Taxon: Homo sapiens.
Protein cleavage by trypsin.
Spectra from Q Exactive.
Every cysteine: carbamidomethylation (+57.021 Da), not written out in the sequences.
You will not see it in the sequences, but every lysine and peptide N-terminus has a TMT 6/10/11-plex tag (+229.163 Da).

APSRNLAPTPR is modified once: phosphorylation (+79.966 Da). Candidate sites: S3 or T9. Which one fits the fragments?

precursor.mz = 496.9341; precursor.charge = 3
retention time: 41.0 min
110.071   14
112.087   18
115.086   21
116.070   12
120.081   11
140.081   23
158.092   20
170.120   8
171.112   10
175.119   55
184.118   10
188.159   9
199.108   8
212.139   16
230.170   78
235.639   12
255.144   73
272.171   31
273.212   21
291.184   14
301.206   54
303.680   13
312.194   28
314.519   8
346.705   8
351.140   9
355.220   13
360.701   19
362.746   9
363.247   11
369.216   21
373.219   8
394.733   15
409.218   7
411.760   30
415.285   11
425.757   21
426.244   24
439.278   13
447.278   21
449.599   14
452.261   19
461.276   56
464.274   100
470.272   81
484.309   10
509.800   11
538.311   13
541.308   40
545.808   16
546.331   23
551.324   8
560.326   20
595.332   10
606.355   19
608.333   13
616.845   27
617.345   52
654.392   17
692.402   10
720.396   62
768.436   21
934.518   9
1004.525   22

S3 accounts for y4 at 470.272, y5 at 541.308 and y7 at 768.436, which T9 cannot do. The peptide is APS(+79.97)RNLAPTPR; the site is S3.

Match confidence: very strong
Matched peaks:
ion	m/z
y1 +R	175.119
y2 +P	272.171
y3 +T	373.219
y4 +P	470.272
y4++	235.639
y5 +A	541.308
y6 +L	654.392
y7 +N	768.436
b1 +A	301.206
y1-NH3	158.092
y2-NH3	255.144
y4-H2O	452.261
y10-H3PO4++	545.808
b4-H3PO4++	312.194
b5-H3PO4++	369.216
b6-H3PO4++	425.757
b7-H3PO4++	461.276
b8-H3PO4++	509.800
b9-H3PO4++	560.326
a1	273.212
p-H3PO4+++	464.274
internal PT-CO	171.112
internal PT	199.108
imm. R-NH3	112.087
tag ion	230.170